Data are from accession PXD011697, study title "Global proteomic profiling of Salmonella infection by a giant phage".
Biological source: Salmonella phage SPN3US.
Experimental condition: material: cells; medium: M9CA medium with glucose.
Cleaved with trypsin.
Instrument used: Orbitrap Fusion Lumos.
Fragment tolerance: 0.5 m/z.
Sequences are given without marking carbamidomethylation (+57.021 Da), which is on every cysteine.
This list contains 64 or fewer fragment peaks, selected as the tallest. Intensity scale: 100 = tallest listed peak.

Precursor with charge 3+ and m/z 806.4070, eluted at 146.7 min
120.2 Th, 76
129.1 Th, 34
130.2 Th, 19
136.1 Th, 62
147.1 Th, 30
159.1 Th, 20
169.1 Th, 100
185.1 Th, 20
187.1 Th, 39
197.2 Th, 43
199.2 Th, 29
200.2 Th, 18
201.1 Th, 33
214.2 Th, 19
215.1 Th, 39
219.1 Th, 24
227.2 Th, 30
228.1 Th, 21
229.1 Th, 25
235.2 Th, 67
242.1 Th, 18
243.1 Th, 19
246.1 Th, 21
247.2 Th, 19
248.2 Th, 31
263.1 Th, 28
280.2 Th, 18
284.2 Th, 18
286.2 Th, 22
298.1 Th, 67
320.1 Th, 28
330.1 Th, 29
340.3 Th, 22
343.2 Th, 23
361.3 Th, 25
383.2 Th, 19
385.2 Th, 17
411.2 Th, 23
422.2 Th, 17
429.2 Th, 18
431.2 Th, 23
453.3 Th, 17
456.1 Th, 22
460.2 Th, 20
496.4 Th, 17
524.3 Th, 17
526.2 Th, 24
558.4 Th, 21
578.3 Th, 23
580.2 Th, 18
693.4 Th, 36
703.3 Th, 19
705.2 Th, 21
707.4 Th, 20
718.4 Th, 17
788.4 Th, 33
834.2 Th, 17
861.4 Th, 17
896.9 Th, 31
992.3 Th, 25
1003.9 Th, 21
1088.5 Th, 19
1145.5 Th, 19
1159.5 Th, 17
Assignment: KIMAICGSGLGSSFM[+15.9949]VEMNIKK (prob. 0.35); else KIM[+15.9949]AICGSGLGSSFMVEMNIKK (prob. 0.35); else KIMAICGSGLGSSFMVEM[+15.9949]NIKK (prob. 0.20)
The peaks do not settle the modification site.
Neutral mass: 2416.199 Da
Peak annotations (best match):
- imm. F, 120.2
- y1-H2O, 129.1
- y1, 147.1
- b3²⁺, 187.1
- a2, 214.2
- b2, 242.1
- b8²⁺ or y7²⁺, 431.2
- y9²⁺, 578.3
- b14²⁺, 705.2
- y7 or b8, 861.4
- b11 or y20²⁺, 1088.5
- y21²⁺, 1145.5